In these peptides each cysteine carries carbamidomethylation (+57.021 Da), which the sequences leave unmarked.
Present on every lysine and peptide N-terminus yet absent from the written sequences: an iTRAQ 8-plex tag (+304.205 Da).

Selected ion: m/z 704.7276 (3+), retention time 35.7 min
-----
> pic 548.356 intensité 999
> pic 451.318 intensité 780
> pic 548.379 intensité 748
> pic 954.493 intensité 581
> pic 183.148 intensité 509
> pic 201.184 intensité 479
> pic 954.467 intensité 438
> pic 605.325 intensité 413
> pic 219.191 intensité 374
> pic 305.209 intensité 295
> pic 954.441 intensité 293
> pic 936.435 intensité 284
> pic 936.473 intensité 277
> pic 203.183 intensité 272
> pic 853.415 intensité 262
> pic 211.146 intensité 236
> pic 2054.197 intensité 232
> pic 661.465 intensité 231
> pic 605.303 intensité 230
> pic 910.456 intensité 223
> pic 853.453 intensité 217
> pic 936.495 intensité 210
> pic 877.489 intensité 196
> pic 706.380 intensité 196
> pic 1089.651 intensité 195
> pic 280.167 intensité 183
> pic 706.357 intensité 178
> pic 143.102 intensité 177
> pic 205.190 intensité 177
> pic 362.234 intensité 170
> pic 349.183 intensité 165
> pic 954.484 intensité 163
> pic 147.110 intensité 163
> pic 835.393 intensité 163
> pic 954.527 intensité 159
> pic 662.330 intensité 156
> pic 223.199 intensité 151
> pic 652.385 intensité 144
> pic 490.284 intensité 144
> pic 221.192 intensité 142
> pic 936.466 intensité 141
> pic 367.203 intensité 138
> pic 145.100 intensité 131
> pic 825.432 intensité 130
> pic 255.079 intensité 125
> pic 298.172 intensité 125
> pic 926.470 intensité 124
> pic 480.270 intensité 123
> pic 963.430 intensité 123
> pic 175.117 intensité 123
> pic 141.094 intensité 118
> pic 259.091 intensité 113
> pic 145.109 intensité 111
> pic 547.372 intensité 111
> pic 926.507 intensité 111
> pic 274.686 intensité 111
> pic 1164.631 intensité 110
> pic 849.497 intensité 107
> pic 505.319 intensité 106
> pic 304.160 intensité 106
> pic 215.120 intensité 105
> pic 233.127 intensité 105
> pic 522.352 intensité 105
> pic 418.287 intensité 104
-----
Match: GQDTFTPISSILPK
Certainty: 99%
Theoretical neutral mass: 2111.2088 Da
Backbone bonds with an ion: 9 of 13
Measured neutral mass: 2111.161 Da
Stretches of unproven order: F5-T6, P7-I8, S9-I11
Fragment ions:
m/z 451.318: y1
m/z 548.379: y2
m/z 274.686: y2^2
m/z 661.465: y3
m/z 362.234: b1
m/z 490.284: b2
m/z 605.325: b3
m/z 706.357: b4
m/z 954.484: b6
m/z 1164.631: b8
m/z 522.352: y7-18^2
m/z 936.473: b6-18

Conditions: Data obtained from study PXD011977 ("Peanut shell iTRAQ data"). The material is from Arachis hypogaea. Recorded for this sample: run type: fraction series; material: shell; extract: high-pH reversed-phase peptide fraction; itraq channels: mixed treatment conditions. Peptides were produced with trypsin as the protease. Spectra from TripleTOF 5600.